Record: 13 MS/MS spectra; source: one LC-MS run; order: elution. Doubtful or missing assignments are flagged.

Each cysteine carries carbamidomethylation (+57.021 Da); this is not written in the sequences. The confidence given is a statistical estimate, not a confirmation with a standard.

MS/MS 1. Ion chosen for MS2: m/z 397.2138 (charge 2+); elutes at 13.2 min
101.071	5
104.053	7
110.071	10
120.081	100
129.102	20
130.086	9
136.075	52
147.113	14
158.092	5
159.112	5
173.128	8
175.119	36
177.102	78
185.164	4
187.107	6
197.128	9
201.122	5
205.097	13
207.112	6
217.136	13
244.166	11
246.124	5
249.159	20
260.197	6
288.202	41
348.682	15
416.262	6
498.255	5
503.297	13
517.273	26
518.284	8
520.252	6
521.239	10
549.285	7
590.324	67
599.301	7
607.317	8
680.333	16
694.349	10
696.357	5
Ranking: {"VSGFDIR": "weak"}
Precursor neutral mass: 792.413 Da
Labelled peaks:
101.071	5	n/a
104.053	7	n/a
110.071	10	n/a
120.081	100	Imm-F
129.102	20	n/a
130.086	9	n/a
136.075	52	n/a
147.113	14	n/a
158.092	5	y1-NH3
159.112	5	a2
173.128	8	n/a
175.119	36	y1
177.102	78	n/a
185.164	4	n/a
187.107	6	b2
197.128	9	n/a
201.122	5	n/a
205.097	13	n/a
207.112	6	n/a
217.136	13	n/a
244.166	11	n/a
246.124	5	n/a
249.159	20	n/a
260.197	6	n/a
288.202	41	y2
348.682	15	n/a
416.262	6	n/a
498.255	5	n/a
503.297	13	n/a
517.273	26	n/a
518.284	8	n/a
520.252	6	n/a
521.239	10	n/a
549.285	7	n/a
590.324	67	n/a
599.301	7	n/a
607.317	8	y5
680.333	16	n/a
694.349	10	y6
696.357	5	n/a

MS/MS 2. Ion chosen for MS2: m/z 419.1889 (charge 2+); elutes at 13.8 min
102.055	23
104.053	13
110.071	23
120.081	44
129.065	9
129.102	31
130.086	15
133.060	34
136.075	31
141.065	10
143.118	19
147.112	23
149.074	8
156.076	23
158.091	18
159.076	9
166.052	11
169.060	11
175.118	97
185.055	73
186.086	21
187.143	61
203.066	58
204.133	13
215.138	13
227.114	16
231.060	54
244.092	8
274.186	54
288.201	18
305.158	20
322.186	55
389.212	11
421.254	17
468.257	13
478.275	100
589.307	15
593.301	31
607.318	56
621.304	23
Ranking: {"DDEGVFR": "strong"}
Formula: C35H52N10O14
Precursor error: -3.8 ppm
Backbone bonds with an ion: 5 of 6
Precursor neutral mass: 836.363 Da
Stretches of unproven order: none
Labelled peaks:
102.055	23	Imm-E
104.053	13	n/a
110.071	23	n/a
120.081	44	Imm-F
129.065	9	n/a
129.102	31	n/a
130.086	15	n/a
133.060	34	n/a
136.075	31	n/a
141.065	10	n/a
143.118	19	n/a
147.112	23	n/a
149.074	8	n/a
156.076	23	n/a
158.091	18	y1-NH3
159.076	9	n/a
166.052	11	n/a
169.060	11	n/a
175.118	97	y1
185.055	73	n/a
186.086	21	n/a
187.143	61	n/a
203.066	58	a2
204.133	13	n/a
215.138	13	n/a
227.114	16	n/a
231.060	54	b2
244.092	8	n/a
274.186	54	n/a
288.201	18	n/a
305.158	20	y2-NH3
322.186	55	y2
389.212	11	n/a
421.254	17	y3
468.257	13	n/a
478.275	100	y4
589.307	15	y5-H2O
593.301	31	n/a
607.318	56	y5
621.304	23	n/a

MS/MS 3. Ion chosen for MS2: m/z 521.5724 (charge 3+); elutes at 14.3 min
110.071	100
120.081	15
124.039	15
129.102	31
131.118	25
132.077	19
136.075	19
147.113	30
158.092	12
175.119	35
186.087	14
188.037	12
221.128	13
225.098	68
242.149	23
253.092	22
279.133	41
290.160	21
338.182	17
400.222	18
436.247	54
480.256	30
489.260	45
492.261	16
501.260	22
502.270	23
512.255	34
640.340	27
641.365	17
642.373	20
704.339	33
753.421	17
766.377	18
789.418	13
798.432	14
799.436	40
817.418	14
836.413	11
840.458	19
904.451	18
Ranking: {"VNGAVETCGESFHR": "very weak"}
Precursor neutral mass: 1561.695 Da
Labelled peaks:
110.071	100	Imm-H
120.081	15	Imm-F
124.039	15	n/a
129.102	31	n/a
131.118	25	n/a
132.077	19	n/a
136.075	19	n/a
147.113	30	n/a
158.092	12	y1-NH3
175.119	35	y1
186.087	14	n/a
188.037	12	n/a
221.128	13	n/a
225.098	68	n/a
242.149	23	n/a
253.092	22	n/a
279.133	41	n/a
290.160	21	n/a
338.182	17	n/a
400.222	18	n/a
436.247	54	n/a
480.256	30	n/a
489.260	45	n/a
492.261	16	n/a
501.260	22	n/a
502.270	23	n/a
512.255	34	n/a
640.340	27	n/a
641.365	17	n/a
642.373	20	n/a
704.339	33	n/a
753.421	17	n/a
766.377	18	n/a
789.418	13	n/a
798.432	14	n/a
799.436	40	n/a
817.418	14	n/a
836.413	11	n/a
840.458	19	n/a
904.451	18	n/a

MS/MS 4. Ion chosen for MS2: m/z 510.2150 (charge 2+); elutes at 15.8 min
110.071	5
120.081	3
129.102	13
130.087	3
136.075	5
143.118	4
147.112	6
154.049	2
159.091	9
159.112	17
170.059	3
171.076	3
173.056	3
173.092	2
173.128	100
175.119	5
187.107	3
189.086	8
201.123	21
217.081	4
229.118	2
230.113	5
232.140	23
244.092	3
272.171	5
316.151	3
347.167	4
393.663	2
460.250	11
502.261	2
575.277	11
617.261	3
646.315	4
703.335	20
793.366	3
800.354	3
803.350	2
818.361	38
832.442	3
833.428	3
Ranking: no confident match
Precursor neutral mass: 1018.415 Da

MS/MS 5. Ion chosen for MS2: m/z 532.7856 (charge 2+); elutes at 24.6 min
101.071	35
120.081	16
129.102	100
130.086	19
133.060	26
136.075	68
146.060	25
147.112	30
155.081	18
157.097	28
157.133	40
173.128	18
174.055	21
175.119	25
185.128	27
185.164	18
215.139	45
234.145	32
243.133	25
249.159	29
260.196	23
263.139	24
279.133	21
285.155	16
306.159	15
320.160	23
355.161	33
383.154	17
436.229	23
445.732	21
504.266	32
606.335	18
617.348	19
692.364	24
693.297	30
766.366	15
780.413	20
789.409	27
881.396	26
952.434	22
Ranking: not identified
Precursor neutral mass: 1063.557 Da
Part of the spectrum fits: LADCGIGFGR/2 at m/z 533.26, with 175.119 -> y1; 185.128 -> b2; 436.229 -> y4; 606.335 -> y6; 766.366 -> y7; 881.396 -> y8; 952.434 -> y9

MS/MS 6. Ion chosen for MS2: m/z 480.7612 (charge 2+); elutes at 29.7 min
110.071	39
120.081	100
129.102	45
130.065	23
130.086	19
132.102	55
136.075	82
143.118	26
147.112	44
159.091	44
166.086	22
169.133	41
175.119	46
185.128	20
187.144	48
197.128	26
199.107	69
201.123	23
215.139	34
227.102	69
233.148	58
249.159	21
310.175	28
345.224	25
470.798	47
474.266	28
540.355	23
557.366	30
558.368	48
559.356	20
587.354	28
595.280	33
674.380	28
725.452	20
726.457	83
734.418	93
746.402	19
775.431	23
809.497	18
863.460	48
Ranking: unidentified
Precursor neutral mass: 959.508 Da

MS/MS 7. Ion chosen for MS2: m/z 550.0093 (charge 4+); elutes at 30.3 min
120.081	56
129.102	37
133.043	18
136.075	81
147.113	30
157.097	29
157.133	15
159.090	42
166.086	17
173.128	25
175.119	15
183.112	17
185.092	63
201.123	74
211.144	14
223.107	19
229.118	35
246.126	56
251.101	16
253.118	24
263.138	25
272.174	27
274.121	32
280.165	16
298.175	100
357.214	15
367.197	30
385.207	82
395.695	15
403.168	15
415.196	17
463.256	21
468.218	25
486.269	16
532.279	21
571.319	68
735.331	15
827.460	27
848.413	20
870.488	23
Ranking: no confident match
Precursor neutral mass: 2196.008 Da

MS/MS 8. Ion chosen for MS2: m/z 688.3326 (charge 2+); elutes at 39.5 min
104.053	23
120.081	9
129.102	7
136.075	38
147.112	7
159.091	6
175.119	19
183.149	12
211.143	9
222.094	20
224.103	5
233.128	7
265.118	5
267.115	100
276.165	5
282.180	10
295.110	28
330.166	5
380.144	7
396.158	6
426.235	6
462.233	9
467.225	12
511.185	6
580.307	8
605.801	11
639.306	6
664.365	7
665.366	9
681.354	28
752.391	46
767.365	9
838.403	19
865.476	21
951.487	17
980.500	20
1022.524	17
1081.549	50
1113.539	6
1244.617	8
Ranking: unidentified
Precursor neutral mass: 1374.651 Da
Part of the spectrum fits: GSPLALAQAYETR/2 at m/z 688.86, with 175.119 -> y1; 276.165 -> y2; 426.235 -> b5; 639.306 -> y5; 767.365 -> y6; 838.403 -> y7; 951.487 -> y8; 1022.524 -> y9

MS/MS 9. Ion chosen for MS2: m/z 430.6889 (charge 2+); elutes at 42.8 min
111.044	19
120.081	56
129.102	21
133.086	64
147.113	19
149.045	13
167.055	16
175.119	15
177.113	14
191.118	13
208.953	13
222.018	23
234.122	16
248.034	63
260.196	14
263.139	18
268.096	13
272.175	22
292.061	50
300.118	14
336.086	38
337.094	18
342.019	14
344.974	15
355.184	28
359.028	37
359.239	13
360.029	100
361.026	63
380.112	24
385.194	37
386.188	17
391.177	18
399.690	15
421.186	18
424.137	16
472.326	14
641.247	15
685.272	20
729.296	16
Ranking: unidentified
Precursor neutral mass: 859.363 Da

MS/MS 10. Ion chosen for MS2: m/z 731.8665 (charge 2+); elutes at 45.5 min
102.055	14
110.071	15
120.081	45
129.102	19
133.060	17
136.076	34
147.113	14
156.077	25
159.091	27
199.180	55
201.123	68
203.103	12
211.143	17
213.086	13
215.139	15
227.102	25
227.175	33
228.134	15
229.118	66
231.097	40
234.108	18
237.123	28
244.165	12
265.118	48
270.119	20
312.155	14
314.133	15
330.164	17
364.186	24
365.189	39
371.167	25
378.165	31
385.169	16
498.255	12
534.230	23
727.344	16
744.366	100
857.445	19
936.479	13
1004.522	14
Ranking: unassigned
Precursor neutral mass: 1461.718 Da

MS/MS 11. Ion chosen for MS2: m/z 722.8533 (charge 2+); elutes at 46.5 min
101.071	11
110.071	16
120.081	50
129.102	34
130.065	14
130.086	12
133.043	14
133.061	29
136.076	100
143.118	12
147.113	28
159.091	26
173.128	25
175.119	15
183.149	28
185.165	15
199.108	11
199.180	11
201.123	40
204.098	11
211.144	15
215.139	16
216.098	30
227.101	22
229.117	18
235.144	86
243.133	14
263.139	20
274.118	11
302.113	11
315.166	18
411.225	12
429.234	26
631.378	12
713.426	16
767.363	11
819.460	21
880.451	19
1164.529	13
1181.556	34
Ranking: no peptide assigned
Precursor neutral mass: 1443.692 Da

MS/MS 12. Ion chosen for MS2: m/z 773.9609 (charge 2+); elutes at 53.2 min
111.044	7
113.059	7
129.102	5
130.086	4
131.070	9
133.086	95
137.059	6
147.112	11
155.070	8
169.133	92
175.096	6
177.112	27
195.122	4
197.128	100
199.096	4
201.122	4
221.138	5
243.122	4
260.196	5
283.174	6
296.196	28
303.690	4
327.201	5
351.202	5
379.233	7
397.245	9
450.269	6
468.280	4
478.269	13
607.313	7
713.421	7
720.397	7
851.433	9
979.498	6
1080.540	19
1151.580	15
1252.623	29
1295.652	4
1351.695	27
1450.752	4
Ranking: no reliable match
Precursor neutral mass: 1545.907 Da

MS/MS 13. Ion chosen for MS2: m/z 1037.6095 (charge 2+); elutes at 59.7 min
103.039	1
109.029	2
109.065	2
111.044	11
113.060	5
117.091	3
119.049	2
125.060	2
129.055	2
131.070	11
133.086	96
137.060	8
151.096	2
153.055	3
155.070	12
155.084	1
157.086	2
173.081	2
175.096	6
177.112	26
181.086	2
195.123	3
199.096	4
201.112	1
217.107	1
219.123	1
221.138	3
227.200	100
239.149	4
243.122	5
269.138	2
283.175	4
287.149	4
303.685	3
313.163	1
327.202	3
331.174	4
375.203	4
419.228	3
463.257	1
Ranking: none found
Precursor neutral mass: 2073.204 Da

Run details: The sample was obtained from Arabidopsis thaliana. Recorded for this sample: material: anthers; time: flower stage 12-15; genotype: QQS overexpression (35S:QQS-Flag); extract: anti-FLAG immunoprecipitation. The protease used was trypsin. Which instrument and fragmentation? LTQ and HCD.